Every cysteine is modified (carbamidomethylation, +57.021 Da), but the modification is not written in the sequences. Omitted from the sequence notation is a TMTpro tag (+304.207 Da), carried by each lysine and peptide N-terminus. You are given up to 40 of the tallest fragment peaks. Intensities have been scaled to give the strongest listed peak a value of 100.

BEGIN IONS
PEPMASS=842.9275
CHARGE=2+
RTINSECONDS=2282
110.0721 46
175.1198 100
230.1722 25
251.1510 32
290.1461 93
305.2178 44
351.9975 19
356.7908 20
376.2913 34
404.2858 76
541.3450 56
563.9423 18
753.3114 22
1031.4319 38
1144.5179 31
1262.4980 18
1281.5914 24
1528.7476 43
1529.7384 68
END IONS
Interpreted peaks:
110.0721 → imm(H)
175.1198 → y1
251.1510 → internal HL
290.1461 → y2
305.2178 → tag ion
376.2913 → a1
404.2858 → b1
541.3450 → b2
1031.4319 → y9
1144.5179 → y10
Proposed sequence: VHLFMAGGYDDR, confident
PTMs: only the fixed ones | Formula: C69[13C]7H114N18[15N]2O21S | Error: +2.4 ppm | Explained intensity: 68% | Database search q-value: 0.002 | Protein match: Alpha-1,3/1,6-mannosyltransferase ALG2 (Alg2, Q9DBE8) | Protein's organism: Mus musculus | Neutral mass: 1683.840 Da | Residues the ladder does not order: F4-D10

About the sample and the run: Material from Mus musculus was analysed. Sample details: material: medial prefrontal cortex. Digested with trypsin. Spectrometer: Orbitrap Fusion Lumos.